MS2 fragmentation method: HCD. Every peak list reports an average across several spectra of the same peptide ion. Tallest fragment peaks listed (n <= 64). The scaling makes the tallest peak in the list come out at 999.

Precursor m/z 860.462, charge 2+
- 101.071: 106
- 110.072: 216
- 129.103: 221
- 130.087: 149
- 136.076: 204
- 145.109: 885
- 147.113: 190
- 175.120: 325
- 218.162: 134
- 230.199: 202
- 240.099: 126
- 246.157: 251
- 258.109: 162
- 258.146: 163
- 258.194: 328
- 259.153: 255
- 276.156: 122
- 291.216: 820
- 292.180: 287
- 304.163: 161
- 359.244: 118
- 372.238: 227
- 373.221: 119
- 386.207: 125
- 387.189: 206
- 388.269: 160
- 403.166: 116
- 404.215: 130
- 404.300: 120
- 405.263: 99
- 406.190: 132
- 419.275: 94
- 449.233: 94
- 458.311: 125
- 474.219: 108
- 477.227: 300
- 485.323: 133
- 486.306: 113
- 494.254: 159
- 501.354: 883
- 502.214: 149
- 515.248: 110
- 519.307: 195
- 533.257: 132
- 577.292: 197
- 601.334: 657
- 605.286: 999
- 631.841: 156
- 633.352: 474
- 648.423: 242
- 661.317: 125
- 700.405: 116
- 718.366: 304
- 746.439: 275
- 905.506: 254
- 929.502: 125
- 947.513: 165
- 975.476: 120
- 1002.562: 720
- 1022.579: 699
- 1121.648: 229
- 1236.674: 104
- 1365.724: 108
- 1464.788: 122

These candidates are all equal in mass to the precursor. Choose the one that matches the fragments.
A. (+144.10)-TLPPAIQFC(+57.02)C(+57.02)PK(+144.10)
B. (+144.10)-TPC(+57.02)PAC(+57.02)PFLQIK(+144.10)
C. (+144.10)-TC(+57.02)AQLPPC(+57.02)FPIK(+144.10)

Answer: C ((+144.10)-TC(+57.02)AQLPPC(+57.02)FPIK(+144.10)). Compare the matched b and y ions: 4 for A, 3 for B and 11 for C.

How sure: almost certain, 99%
Identified fragments: [(291.216, "y1 +K(+144.10)"), (404.300, "y2 +I"), (501.354, "y3 +P"), (648.423, "y4 +F"), (905.506, "y6 +PC(+57.02)"), (1002.562, "y7 +P"), (246.157, "b1 +(+144.10)-T"), (406.190, "b2 +C(+57.02)"), (477.227, "b3 +A"), (605.286, "b4 +Q"), (718.366, "b5 +L"), (218.162, "a1"), (449.233, "a3"), (577.292, "a4"), (502.214, "PPC(+57.02)F internal"), (101.071, "immonium Q"), (145.109, "tag ion")]